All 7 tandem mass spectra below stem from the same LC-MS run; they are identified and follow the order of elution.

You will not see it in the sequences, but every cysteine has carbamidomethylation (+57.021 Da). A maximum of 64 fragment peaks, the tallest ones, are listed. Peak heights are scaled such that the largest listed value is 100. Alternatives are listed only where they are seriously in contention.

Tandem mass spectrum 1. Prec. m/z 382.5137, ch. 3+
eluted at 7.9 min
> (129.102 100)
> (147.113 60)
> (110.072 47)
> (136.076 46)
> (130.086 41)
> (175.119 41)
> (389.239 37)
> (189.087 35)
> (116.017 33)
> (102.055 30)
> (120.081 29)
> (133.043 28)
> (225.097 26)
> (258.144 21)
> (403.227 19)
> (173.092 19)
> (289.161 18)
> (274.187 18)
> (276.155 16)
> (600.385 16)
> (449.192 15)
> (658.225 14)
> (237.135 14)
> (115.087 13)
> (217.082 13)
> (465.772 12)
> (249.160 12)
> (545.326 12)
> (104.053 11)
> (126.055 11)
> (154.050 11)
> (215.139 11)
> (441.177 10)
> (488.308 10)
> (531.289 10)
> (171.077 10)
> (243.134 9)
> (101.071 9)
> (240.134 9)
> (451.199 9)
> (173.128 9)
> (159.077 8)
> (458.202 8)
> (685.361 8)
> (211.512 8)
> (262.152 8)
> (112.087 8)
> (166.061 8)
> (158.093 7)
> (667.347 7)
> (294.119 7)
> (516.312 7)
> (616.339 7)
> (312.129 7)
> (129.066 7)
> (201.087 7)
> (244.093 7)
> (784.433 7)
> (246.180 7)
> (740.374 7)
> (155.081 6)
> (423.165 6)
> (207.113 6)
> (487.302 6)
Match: SHSECGVLEK
P(correct): 99%
Molecular formula: C46H76N14O18S; Monoisotopic mass: 1144.5183 Da; Bonds covered: 8 of 9; Source protein: Probable ATP-dependent RNA helicase DDX20 (Ddx20, Q9JJY4)
Peak identities: y1-H2O (129.102), y1 (147.113), imm. H (110.072), y1-NH3 (130.086), y3 (389.239), imm. E (102.055), imm. C(cam) (133.043), b2 (225.097), y2-H2O (258.144), y2 (276.155), b6 (658.225), y5 (545.326), b4 (441.177), y4 (488.308), b3-H2O (294.119), b3 (312.129), b4-H2O (423.165)

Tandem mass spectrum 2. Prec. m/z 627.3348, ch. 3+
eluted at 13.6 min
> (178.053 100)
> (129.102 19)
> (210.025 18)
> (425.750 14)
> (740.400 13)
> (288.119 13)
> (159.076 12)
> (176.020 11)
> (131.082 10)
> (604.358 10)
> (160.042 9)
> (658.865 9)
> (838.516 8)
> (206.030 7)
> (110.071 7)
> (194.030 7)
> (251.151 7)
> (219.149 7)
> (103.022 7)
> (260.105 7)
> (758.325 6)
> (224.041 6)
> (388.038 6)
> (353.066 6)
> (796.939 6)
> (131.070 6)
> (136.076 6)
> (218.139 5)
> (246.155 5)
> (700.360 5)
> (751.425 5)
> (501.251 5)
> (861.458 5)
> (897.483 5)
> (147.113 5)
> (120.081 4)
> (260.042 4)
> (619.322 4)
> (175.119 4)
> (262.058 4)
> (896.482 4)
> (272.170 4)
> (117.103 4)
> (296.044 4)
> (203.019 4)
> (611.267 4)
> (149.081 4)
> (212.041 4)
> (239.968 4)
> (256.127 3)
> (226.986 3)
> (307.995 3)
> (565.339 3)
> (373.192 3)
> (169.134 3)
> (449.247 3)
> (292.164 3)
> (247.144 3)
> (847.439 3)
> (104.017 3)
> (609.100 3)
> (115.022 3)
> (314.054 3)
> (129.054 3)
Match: SAELYSTSRKPTIAEAR
P(correct): 90%
Molecular formula: C80H134N24O28; Monoisotopic mass: 1878.9799 Da; Bonds covered: 6 of 16; Source protein: Centrosomal protein of 170 kDa protein B (Cep170b, Q80U49)
Peak identities: y13(2+) (740.400), b3 (288.119), b2 (159.076), a2 (131.082), y12(2+) (658.865), y14(2+) (796.939), imm. Y (136.076), y2 (246.155), y15(2+) (861.458), y1 (175.119)

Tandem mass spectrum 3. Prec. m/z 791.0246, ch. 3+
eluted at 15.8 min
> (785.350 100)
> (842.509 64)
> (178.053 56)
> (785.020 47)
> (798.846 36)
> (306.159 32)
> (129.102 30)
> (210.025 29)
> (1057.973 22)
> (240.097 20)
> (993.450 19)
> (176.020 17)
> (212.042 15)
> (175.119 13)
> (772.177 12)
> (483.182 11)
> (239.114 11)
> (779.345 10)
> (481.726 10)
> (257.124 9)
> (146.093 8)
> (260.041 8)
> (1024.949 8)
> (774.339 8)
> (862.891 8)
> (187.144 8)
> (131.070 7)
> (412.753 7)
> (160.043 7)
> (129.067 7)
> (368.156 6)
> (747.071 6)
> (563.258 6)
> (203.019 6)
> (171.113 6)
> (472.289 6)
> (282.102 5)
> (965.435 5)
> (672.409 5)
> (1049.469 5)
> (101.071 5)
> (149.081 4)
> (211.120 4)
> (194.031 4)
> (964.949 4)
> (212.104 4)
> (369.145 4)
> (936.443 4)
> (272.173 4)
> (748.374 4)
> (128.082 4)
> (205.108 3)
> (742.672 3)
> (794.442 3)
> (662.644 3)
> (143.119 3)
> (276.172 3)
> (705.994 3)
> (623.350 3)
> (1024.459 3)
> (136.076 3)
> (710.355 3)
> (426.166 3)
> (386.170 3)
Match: QQEGGFKPNYMENREQEMR
P(correct): 99%
Molecular formula: C98H151N31O34S2; Monoisotopic mass: 2370.0481 Da; Bonds covered: 9 of 18; Source protein: Paraspeckle component 1 (Pspc1, Q8R326)
Peak identities: precursor-NH3(3+) (785.350), precursor-H2O(3+) (785.020), y12(2+) (798.846), y2 (306.159), y17(2+) (1057.973), b2-NH3 (240.097), y16(2+) (993.450), y1 (175.119), b5-NH3 (483.182), b2-H2O (239.114), y7(2+) (481.726), b2 (257.124), b17-NH3(2+) (1024.949), y13(2+) (862.891), b3-H2O (368.156), y4 (563.258), y17-NH3(2+) (1049.469), a1 (101.071), y15(2+) (964.949), int PN (212.104), b3-NH3 (369.145), int FK (276.172), b17-H2O(2+) (1024.459), imm. Y (136.076), b4-NH3 (426.166), b3 (386.170)

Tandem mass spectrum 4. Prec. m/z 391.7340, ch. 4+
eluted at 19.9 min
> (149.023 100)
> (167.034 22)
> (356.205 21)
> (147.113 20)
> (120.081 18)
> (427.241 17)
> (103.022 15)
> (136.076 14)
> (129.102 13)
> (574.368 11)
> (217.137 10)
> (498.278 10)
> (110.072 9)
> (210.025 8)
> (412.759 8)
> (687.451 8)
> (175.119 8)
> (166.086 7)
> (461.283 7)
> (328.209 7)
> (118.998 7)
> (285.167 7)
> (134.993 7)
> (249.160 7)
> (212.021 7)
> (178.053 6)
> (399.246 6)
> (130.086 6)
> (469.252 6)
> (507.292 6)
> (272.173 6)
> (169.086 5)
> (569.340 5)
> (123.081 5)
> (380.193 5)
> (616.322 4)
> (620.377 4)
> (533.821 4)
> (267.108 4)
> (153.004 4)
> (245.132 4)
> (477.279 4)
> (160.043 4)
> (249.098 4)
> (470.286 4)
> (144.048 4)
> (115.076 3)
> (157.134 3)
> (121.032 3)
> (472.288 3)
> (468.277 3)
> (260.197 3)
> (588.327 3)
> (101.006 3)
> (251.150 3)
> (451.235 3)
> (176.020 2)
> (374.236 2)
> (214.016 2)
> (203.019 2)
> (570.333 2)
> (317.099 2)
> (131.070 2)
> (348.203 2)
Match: RAGAAALEHLLASKR
P(correct): 99%
Molecular formula: C67H118N24O19; Monoisotopic mass: 1562.9005 Da; Bonds covered: 10 of 14; Source protein: Centrosomal protein of 131 kDa (Cep131, Q62036)
Peak identities: b4 (356.205), b5 (427.241), y5 (574.368), b6 (498.278), imm. H (110.072), y7(2+) (412.759), y6 (687.451), y1 (175.119), y4 (461.283), a4 (328.209), b3 (285.167), a5 (399.246), y10(2+) (569.340), int LEH (380.193), y9(2+) (533.821), y8(2+) (477.279), a6 (470.286), y8-H2O(2+) (468.277)

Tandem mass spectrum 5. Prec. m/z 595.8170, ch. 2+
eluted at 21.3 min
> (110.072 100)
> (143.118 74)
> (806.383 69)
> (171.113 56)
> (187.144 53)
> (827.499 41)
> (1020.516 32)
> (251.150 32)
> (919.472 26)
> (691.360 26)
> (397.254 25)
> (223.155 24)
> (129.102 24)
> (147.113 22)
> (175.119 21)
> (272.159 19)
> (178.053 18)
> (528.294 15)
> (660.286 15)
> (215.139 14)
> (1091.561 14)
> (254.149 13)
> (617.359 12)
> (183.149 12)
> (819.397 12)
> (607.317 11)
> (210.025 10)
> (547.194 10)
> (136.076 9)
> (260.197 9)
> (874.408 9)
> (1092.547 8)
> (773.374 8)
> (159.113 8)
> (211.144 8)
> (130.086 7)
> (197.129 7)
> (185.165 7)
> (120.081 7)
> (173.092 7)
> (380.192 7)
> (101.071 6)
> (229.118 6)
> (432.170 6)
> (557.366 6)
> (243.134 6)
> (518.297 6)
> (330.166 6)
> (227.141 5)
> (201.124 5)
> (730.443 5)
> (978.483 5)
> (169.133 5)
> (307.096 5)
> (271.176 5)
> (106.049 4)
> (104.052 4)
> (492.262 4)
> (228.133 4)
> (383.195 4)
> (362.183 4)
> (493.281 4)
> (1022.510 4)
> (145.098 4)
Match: VATLDYMHLK
P(correct): 99%
Molecular formula: C54H87N13O15S; Monoisotopic mass: 1189.6165 Da; Bonds covered: 9 of 9; Source protein: Testis-specific serine kinase substrate (Tsks, O54887)
Peak identities: imm. H (110.072), a2 (143.118), y6 (806.383), b2 (171.113), int TL-CO (187.144), y8 (1020.516), int HL (251.150), y7 (919.472), y5 (691.360), y3 (397.254), int HL-CO (223.155), y1-H2O (129.102), y1 (147.113), b3 (272.159), y4 (528.294), int TL (215.139), y9 (1091.561), b3-H2O (254.149), int DYMH (547.194), imm. Y (136.076), y2 (260.197), y1-NH3 (130.086), int TL-H2O (197.129), int AT (173.092), int LD (229.118), int YMH (432.170), int TLD (330.166), int LD-CO (201.124), imm. M (104.052), int AT-CO (145.098)

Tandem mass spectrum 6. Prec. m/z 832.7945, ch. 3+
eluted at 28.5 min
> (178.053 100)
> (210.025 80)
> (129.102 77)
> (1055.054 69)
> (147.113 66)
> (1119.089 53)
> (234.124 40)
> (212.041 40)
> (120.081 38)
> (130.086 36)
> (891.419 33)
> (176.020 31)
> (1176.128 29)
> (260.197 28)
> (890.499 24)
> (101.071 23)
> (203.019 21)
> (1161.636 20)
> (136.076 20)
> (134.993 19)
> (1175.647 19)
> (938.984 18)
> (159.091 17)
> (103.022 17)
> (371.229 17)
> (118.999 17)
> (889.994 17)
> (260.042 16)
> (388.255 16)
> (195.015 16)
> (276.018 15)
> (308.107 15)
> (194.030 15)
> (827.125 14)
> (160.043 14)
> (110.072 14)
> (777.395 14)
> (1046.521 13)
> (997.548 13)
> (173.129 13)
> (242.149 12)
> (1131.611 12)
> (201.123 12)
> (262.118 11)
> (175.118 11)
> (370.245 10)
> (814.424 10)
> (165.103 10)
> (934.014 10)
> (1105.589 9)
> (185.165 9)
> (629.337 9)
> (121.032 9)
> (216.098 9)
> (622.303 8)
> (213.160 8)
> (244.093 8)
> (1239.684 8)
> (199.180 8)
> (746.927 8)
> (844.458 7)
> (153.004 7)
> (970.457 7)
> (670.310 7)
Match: FCQLLWRPRPPTLLSQDQIK
P(correct): 90%
Molecular formula: C114H182N32O29S; Monoisotopic mass: 2495.3471 Da; Bonds covered: 8 of 19; Source protein: Eukaryotic translation initiation factor 3 subunit B (Eif3b, Q8JZQ9)
Peak identities: y1-H2O (129.102), b17(2+) (1055.054), y1 (147.113), b18(2+) (1119.089), imm. F (120.081), y1-NH3 (130.086), y2 (260.197), b14(2+) M+1 (890.499), imm. Q (101.071), imm. W (159.091), y3-NH3 (371.229), b14(2+) (889.994), y3 (388.255), b2 (308.107), precursor-NH3(3+) (827.125), b16(2+) (997.548), y3-H2O (370.245), y7-NH3 (814.424), b9(2+) (629.337), y11 (1239.684), y13(2+) (746.927)

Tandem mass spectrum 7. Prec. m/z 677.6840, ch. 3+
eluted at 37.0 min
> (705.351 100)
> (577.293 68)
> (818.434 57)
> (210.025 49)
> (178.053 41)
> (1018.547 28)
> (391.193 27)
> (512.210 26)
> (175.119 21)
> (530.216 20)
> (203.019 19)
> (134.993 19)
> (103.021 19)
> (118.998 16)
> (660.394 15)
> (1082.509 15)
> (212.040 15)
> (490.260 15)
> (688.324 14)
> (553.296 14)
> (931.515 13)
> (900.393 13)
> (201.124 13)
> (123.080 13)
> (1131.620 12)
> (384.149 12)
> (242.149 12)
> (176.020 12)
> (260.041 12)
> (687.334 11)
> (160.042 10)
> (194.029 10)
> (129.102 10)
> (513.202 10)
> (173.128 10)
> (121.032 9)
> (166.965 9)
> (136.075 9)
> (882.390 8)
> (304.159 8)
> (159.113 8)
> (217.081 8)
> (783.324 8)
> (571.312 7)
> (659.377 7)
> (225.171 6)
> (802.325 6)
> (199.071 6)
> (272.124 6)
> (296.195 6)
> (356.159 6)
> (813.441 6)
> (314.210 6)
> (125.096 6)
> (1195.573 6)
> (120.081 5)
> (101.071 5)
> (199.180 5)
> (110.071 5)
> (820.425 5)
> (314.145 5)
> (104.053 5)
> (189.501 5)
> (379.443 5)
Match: ESANQPSSVLSLLQSVSER
P(correct): 99%
Molecular formula: C84H143N25O33; Monoisotopic mass: 2030.0280 Da; Bonds covered: 13 of 18; Source protein: Beta/gamma crystallin domain-containing protein 3 (Crybg3, Q80W49)
Peak identities: y6 (705.351), y5 (577.293), y7 (818.434), y9 (1018.547), y3 (391.193), b5-H2O (512.210), y1 (175.119), b5 (530.216), b11-H2O (1082.509), y4 (490.260), y6-NH3 (688.324), y8 (931.515), b9 (900.393), int LS (201.124), y10 (1131.620), b4-H2O (384.149), int LQ (242.149), y6-H2O (687.334), int LS-CO (173.128), b9-H2O (882.390), y2 (304.159), b2 (217.081), b8-H2O (783.324), y12(2+) (659.377), b2-H2O (199.071), int PSS (272.124), imm. Q (101.071), int ANQ (314.145)

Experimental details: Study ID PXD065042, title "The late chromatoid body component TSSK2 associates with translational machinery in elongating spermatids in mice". Taxon: Mus musculus. The study asks what the late chromatoid body does in elongating mouse spermatids, by identifying proteins that interact with its marker kinase TSSK2. TSSK2 complexes were immunoprecipitated from adult mouse testis lysate in two replicates and compared with a control mouse IgG immunoprecipitation by LC-MS/MS. Recorded for this sample: strain: C57BL/6; material: testis lysate; treatment: anti-TSSK2 immunoprecipitation; extract: co-immunoprecipitation on Protein G beads. Proteolysis: trypsin. The peptide ions were fragmented by HCD; the mass spectrometer was Q Exactive HF.